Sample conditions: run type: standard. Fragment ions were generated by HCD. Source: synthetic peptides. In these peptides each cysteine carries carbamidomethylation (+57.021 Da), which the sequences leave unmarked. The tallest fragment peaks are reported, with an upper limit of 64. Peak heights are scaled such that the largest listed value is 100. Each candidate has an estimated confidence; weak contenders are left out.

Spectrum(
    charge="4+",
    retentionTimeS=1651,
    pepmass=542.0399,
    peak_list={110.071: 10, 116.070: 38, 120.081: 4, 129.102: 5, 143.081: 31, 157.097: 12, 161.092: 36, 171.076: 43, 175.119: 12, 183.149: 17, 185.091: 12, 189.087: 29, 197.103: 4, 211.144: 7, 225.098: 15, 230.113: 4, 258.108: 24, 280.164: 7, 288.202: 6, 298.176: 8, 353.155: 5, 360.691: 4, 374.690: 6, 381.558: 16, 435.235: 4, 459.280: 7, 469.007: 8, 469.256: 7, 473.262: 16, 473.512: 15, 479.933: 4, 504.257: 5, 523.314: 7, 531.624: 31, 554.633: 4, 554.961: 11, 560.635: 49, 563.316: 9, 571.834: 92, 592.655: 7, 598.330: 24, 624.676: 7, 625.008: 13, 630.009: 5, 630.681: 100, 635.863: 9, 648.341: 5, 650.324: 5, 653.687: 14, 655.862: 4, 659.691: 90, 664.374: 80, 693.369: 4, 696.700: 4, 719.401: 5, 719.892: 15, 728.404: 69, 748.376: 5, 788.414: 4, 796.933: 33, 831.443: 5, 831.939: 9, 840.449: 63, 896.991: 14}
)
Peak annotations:
  175.119 y(1)+ +R
  288.202 y(2)+ +L
  459.280 y(8)++
  523.314 y(9)++ +Q
  571.834 y(10)++ +P
  381.558 y(10)+++
  635.863 y(11)++ +Q
  664.374 y(12)++ +G
  728.404 y(13)++ +Q
  796.933 y(14)++ +H
  531.624 y(14)+++
  840.449 y(15)++ +S
  560.635 y(15)+++
  896.991 y(16)++ +I
  598.330 y(16)+++
  630.681 y(17)+++ +P
  473.262 y(17)++++
  659.691 y(18)+++ +S
  693.369 y(19)+++ +T
  189.087 b(2)+ +ST
  563.316 y(10)-NH3++
  655.862 y(12)-NH3++
  719.401 y(13)-H2O++
  719.892 y(13)-NH3++
  788.414 y(14)-NH3++
  831.443 y(15)-H2O++
  831.939 y(15)-NH3++
  171.076 b(2)-H2O+
  258.108 b(3)-H2O+
  161.092 a(2)+
  157.097 int. SP-CO
  183.149 int. PI-CO
  185.091 int. SP
  197.103 int. SH-CO
  211.144 int. PI
  225.098 int. SH
  230.113 int. QT
  280.164 int. SPI-H2O
  298.176 int. SPI
  353.155 int. SHQ
  435.235 int. PISH
  110.071 immonium H
  473.512 y(17)++++ isotope
Match: STSPISHQGQPQTTRALSLR [near certain, 99%]
Elemental formula: C90H153N31O31 | Monoisotopic mass: 2164.1349 Da | Mass error: -2.0 ppm | Intensity explained: 84% | Backbone bonds with an ion: 14 of 19 | Observed mass: 2164.130 Da | Order not shown by the fragments: T13-S18